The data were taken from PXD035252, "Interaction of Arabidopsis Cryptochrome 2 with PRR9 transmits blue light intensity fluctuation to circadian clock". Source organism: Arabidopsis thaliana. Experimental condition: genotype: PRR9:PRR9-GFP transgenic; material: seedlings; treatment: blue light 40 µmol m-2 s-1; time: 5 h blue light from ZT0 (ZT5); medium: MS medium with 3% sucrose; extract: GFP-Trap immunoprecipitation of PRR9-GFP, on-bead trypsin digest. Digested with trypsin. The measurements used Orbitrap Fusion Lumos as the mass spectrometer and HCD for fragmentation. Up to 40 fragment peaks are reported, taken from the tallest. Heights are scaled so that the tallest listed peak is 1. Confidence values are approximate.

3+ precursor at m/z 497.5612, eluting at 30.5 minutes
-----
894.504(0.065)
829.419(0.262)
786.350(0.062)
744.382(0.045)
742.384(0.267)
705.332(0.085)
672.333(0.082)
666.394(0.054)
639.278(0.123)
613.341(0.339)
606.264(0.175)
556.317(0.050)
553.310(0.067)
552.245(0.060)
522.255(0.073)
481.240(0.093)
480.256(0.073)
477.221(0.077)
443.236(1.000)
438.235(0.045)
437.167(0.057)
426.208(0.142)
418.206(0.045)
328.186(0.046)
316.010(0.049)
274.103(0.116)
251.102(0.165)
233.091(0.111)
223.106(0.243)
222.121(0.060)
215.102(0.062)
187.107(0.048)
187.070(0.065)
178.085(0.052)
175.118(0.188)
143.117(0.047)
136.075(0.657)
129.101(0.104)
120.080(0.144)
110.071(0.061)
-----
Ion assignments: {"110.07": "immonium H", "120.08": "immonium F", "129.10": "y1-H2O", "477.22": "b4", "552.25": "y5", "606.26": "b5", "639.28": "y6", "705.33": "b6", "786.35": "y7"}
Proposed sequence: (+57.02)-HPGQEVFSGSTC(+57.02)K
Conf.: 25%
Competing matches: H(+57.02)PGQEVFSGSTC(+57.02)K, 15%
Measured neutral mass: 1489.662 Da